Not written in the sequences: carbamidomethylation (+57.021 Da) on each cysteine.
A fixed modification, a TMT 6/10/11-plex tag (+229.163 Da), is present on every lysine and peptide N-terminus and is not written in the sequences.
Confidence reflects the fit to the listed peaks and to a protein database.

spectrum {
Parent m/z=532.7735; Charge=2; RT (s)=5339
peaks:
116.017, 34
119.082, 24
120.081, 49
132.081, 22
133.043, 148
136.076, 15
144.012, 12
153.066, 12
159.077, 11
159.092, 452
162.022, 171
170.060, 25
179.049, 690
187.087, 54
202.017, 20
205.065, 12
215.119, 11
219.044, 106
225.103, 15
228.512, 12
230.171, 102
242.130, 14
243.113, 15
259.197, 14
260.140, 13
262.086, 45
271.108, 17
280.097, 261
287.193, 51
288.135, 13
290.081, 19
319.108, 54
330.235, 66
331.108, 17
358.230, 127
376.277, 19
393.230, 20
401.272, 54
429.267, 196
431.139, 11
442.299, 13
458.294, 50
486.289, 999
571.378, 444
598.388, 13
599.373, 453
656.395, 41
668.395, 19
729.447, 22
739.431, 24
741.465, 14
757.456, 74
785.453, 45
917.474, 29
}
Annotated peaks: y1 +C (179.05), y2 +T (280.10), b1 +G (287.19), b2 +A (358.23), b3 +A (429.27), b4 +G (486.29), b5 +I (599.37), b6 +W (785.45), y2-H2O (262.09), a1 (259.20), a2 (330.24), a3 (401.27), a4 (458.29), a5 (571.38), a6 (757.46), int WT-CO (260.14), int WT (288.14), Imm-C(cam) (133.04), Imm-W (159.09), intact tag (230.17)
Leading candidate: GAAGIWTC (99%)
Molecular formula: C44[13C]4H74N11[15N]O13S
Theoretical neutral mass: 1063.5324 Da
Mass error: +0.1 ppm
Cleavages seen: 7 of 7
Source protein: Large ribosomal subunit protein eL43A (RPL43A, P0CX25)
Organism: Saccharomyces cerevisiae
Measured neutral mass: 1063.532 Da
Termini: one end was not made by the enzyme
Stretches of unproven order: none

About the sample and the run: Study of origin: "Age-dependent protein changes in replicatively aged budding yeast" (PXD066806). Sample from Saccharomyces cerevisiae. Recorded for this sample: strain: BY4743 (diploid); material: isolated nuclei. The digest was prepared with trypsin. The spectra were recorded on Q Exactive.